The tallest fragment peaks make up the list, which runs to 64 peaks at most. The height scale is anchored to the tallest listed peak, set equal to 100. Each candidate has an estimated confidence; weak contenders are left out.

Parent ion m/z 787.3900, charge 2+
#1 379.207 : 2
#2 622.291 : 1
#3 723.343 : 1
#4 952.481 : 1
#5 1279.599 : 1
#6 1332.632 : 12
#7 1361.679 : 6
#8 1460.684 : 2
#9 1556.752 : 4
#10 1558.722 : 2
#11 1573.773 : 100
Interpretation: LYC[Carbamidomethyl]KGADTVIYDR
Confidence: low
Fragment matches:
b5 622.291
y8 952.481
y11-H2O 1279.599
y12 1460.684
prec 1573.773

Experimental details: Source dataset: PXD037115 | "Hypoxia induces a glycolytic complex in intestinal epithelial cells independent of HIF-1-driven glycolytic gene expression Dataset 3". organism=Homo sapiens. The study asks how hypoxia promotes glycolysis beyond HIF-1-driven transcription of glycolytic enzymes. Rate-limiting glycolytic enzymes were immunoprecipitated from Caco-2 intestinal epithelial cells kept in normoxia or hypoxia (1% O2), and their interactomes were analysed by mass spectrometry. Proteolysis was carried out with trypsin. Spectrometer: Q Exactive. Processing: isotope clusters collapsed and converted to charge 1; other peaks left as measured.